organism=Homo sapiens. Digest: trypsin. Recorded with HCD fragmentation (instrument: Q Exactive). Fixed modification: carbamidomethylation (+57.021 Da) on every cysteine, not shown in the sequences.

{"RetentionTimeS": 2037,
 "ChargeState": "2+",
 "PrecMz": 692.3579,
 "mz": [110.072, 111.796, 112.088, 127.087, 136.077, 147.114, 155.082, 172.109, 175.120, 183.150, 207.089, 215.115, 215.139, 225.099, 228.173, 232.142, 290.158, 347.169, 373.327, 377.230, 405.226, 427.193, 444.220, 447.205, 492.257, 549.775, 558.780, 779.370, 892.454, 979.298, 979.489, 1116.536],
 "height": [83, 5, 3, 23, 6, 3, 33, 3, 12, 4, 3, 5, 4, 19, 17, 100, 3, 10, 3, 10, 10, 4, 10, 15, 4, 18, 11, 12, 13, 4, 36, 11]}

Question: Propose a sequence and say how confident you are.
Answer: GPIHSLTFSPN[Deamidated]GR
ID confidence: 0.99
Other possibilities: nothing close

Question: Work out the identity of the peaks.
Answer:
175.12,y1 +R
232.14,y2 +G
347.17,y3 +N[Deamidated]
444.22,y4 +P
779.37,y7 +TFS
892.45,y8 +L
979.49,y9 +S
558.78,y10^2 +H
155.08,b2 +GP
405.23,b4 +IH
492.26,b5 +S
215.12,y2-NH3
427.19,y4-NH3
549.78,y10-H2O^2
127.09,a2
377.23,a4
207.09,int. HS-H2O
215.14,int. LT
225.10,int. HS
110.07,Imm-H
112.09,Imm-R-NH3

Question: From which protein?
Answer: Transcription initiation factor TFIID subunit 5 (TAF5, Q15542), residues 670 to 682.

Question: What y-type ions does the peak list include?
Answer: y1, y2, y3, y4, y7, y8, y9 and y10.

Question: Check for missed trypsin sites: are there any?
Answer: No.